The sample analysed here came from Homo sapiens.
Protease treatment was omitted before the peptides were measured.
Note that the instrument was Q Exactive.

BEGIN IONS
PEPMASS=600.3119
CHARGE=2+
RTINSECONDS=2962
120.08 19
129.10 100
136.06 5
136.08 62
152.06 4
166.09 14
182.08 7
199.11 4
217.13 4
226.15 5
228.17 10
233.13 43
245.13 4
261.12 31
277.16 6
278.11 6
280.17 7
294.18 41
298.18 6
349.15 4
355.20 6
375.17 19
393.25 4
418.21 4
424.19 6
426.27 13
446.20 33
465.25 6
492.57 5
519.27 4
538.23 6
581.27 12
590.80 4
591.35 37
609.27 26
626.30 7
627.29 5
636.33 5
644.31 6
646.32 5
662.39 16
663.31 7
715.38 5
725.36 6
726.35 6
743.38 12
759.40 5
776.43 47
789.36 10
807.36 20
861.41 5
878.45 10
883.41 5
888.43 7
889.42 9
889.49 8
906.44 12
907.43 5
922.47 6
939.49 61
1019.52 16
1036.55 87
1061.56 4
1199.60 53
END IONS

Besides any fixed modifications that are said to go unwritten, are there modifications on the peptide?
No modification to report.

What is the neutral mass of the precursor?
Take the m/z, subtract 1.00728, multiply what remains by 2, and you get 1198.609 Da.

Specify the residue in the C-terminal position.
It is phenylalanine (F).

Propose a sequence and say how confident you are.
YPYNAPTVKF, near certain

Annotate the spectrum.
* 166.09 = y1
* 294.18 = y2
* 393.25 = y3
* 591.35 = y5
* 662.39 = y6
* 776.43 = y7
* 939.49 = y8
* 1036.55 = y9
* 261.12 = b2
* 424.19 = b3
* 538.23 = b4
* 609.27 = b5
* 807.36 = b7
* 906.44 = b8
* 277.16 = y2-NH3
* 759.40 = y7-NH3
* 922.47 = y8-NH3
* 1019.52 = y9-NH3
* 789.36 = b7-H2O
* 888.43 = b8-H2O
* 233.13 = a2
* 581.27 = a5
* 199.11 = int. PT
* 228.17 = int. VK
* 278.11 = int. YN
* 280.17 = int. PTV-H2O
* 298.18 = int. PTV
* 349.15 = int. YNA
* 375.17 = int. PYN
* 426.27 = int. PTVK
* 644.31 = int. PYNAPT
* 136.08 = imm. Y